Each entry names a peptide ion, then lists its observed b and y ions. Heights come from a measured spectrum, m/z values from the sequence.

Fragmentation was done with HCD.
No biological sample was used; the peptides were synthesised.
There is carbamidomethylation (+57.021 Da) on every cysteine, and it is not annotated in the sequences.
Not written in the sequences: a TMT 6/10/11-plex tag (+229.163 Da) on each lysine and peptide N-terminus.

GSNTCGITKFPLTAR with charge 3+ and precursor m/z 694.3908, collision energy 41
	175.119(10000) "y1"
	246.156(1500) "y2"
	287.192(2400) "b1"
	347.204(1400) "y3"
	374.224(2100) "b2"
	488.267(4099) "b3"
	531.337(800) "y7++"
	557.341(7100) "y5"
	581.861(1200) "y8++"
	589.314(3101) "b4"
	638.403(300) "y9++"
	666.914(900) "y10++"
	689.382(5801) "b9++"
	704.409(3401) "y6"
	746.929(700) "y11++"
	749.345(2000) "b5"
	762.916(3601) "b10++"
	797.453(800) "y12++"
	806.366(6899) "b6"
	811.442(300) "b11++"
	854.474(900) "y13++"
	867.984(800) "b12++"
	897.990(600) "y14++"
	918.508(700) "b13++"
	919.451(2600) "b7"
	954.027(1600) "b14++"
	1020.498(1700) "b8"
	1061.667(900) "y7"
	1162.715(1700) "y8"
	1275.799(300) "y9"
	1332.820(800) "y10"
	1492.851(700) "y11"
	1593.898(200) "y12"

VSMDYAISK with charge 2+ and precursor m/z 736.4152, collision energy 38
	329.239(10000) "b1"
	376.276(6802) "y1"
	416.271(3701) "b2"
	463.308(7100) "y2"
	547.311(1200) "b3"
	576.392(3000) "y3"
	647.429(2400) "y4"
	662.338(8701) "b4"
	810.492(3301) "y5"
	825.401(2900) "b5"
	896.439(3999) "b6"
	925.519(900) "y6"
	1009.523(1700) "b7"
	1056.560(600) "y7"
	1096.555(600) "b8"
	1143.592(2300) "y8"

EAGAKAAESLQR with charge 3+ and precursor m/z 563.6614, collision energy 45
	175.119(10000) "y1"
	303.178(1067) "y2"
	359.213(7466) "b1"
	430.250(1600) "b2"
	458.287(4268) "b5++"
	487.271(2400) "b3"
	493.805(3733) "b6++"
	503.294(4666) "y4"
	529.324(3601) "b7++"
	558.308(2134) "b4"
	566.338(533) "y8++"
	593.845(6133) "b8++"
	601.856(400) "y9++"
	630.367(933) "y10++"
	632.336(933) "y5"
	637.361(3333) "b9++"
	665.886(1466) "y11++"
	693.903(400) "b10++"
	703.373(1600) "y6"
	757.933(533) "b11++"
	774.410(2400) "y7"
	1131.668(133) "y8"

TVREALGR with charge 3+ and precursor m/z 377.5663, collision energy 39
	173.116(100) "y3++"
	175.119(10000) "y1"
	232.140(4500) "y2"
	293.697(3000) "b3++"
	331.218(6802) "b1"
	345.224(4399) "y3"
	351.206(1100) "y6++"
	358.219(4399) "b4++"
	393.737(3101) "b5++"
	400.741(1801) "y7++"
	416.262(6602) "y4"
	430.286(4199) "b2"
	450.279(1300) "b6++"
	545.304(4800) "y5"
	715.430(200) "b4"

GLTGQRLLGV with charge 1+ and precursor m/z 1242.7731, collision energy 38
	287.192(6523) "b1"
	400.276(10000) "b2"
	501.323(8911) "b3"
	557.377(2610) "y5"
	558.345(5654) "b4"
	685.436(2610) "y6"
	686.403(8477) "b5"
	742.457(2610) "y7"
	842.505(7173) "b6"
	843.505(1957) "y8"
	955.589(1305) "b7"
	956.589(870) "y9"
	1068.673(1957) "b8"
	1125.694(2391) "b9"

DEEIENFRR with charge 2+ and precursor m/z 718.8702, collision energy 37
	175.119(10000) "y1"
	331.220(200) "y2"
	345.197(2300) "b1"
	417.733(200) "y6++"
	474.240(1300) "b2"
	478.288(200) "y3"
	482.254(200) "y7++"
	546.775(1801) "y8++"
	592.331(600) "y4"
	603.282(3101) "b3"
	631.814(1801) "b8++"
	716.366(1700) "b4"
	721.374(200) "y5"
	834.458(400) "y6"
	845.409(2500) "b5"
	959.452(1801) "b6"
	963.501(300) "y7"
	1092.543(700) "y8"
	1106.520(1300) "b7"
	1262.621(2500) "b8"

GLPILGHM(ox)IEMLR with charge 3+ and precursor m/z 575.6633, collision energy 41
	175.119(2200) "y1"
	287.192(900) "b1"
	288.203(400) "y2"
	400.276(10000) "b2"
	419.243(1200) "y3"
	459.292(1300) "b7++"
	497.328(1400) "b3"
	501.747(100) "y8++"
	532.810(600) "b8++"
	548.286(1200) "y4"
	610.413(5498) "b4"
	653.873(200) "b10++"
	661.370(2600) "y5"
	663.357(100) "y11++"
	723.497(1801) "b5"
	780.518(3601) "b6"
	808.406(600) "y6"
	1002.486(200) "y8"

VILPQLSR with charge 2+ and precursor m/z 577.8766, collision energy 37
	175.119(4199) "y1"
	262.151(600) "y2"
	300.677(100) "y5++"
	329.239(5200) "b1"
	375.235(400) "y3"
	442.323(5200) "b2"
	503.294(200) "y4"
	555.407(10000) "b3"
	600.346(3701) "y5"
	652.460(200) "b4"
	713.430(1899) "y6"
	780.518(3000) "b5"
	826.515(4500) "y7"
	893.602(600) "b6"
	980.634(700) "b7"

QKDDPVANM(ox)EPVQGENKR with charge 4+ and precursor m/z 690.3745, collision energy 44
	175.119(1300) "y1"
	266.692(600) "y2++"
	323.714(400) "y3++"
	358.229(900) "b1"
	415.760(2100) "b3++"
	473.274(10000) "b4++"
	480.775(300) "y6++"
	521.800(1000) "b5++"
	530.309(100) "y7++"
	532.377(400) "y2"
	571.335(1200) "b6++"
	578.835(1899) "y8++"
	606.853(1100) "b7++"
	643.357(200) "y9++"
	646.420(300) "y3"
	663.875(1000) "b8++"
	830.514(400) "b3"
	832.484(800) "y5"
	945.541(700) "b4"
	960.542(500) "y6"
	1042.593(300) "b5"
	1059.611(300) "y7"
	1156.664(1600) "y8"
	1285.706(300) "y9"

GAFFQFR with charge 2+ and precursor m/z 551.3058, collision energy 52
	175.119(4600) "y1"
	287.192(3701) "b1"
	322.187(1500) "y2"
	358.229(10000) "b2"
	450.246(300) "y3"
	505.297(5400) "b3"
	597.314(200) "y4"
	652.366(400) "b4"